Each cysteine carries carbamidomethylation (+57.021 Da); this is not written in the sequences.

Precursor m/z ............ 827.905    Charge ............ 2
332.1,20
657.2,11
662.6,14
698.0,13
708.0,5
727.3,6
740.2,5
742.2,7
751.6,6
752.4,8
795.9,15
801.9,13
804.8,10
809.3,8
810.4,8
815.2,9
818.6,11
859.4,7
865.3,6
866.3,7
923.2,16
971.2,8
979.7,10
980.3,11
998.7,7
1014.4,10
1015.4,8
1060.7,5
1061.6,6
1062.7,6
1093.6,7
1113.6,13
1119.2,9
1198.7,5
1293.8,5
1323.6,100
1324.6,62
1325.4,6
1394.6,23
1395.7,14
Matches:
1. M[Oxidation]IAPIVDEIAEM[Oxidation]YK [probable]
Formula: C73H119N15O24S2
Matched intensity: 60%
Peak annotations:
332.1,20 = b3
657.2,11 = y5
662.6,14 = y11^2
698.0,13 = y12^2
708.0,5 = ?
727.3,6 = ?
740.2,5 = ?
742.2,7 = ?
751.6,6 = ?
752.4,8 = y6-18
795.9,15 = ?
801.9,13 = ?
804.8,10 = ?
809.3,8 = ?
810.4,8 = ?
815.2,9 = ?
818.6,11 = parent-18^2
859.4,7 = ?
865.3,6 = ?
866.3,7 = ?
923.2,16 = ?
971.2,8 = ?
979.7,10 = ?
980.3,11 = ?
998.7,7 = ?
1014.4,10 = y8
1015.4,8 = y8 iso1
1060.7,5 = ?
1061.6,6 = ?
1062.7,6 = ?
1093.6,7 = ?
1113.6,13 = y9
1119.2,9 = ?
1198.7,5 = b11
1293.8,5 = ?
1323.6,100 = y11
1324.6,62 = y11 iso1
1325.4,6 = ?
1394.6,23 = y12
1395.7,14 = y12 iso1

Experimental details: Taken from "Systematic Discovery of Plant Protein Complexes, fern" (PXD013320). The sample under study is from Ceratopteris richardii. Recorded for this sample: run type: fraction series; material: frond extract; extract: native extract, size exclusion chromatography. Proteolysis was carried out with trypsin. Instrument of acquisition: Orbitrap Fusion. MS2 resolution: low (0.5 m/z tolerance).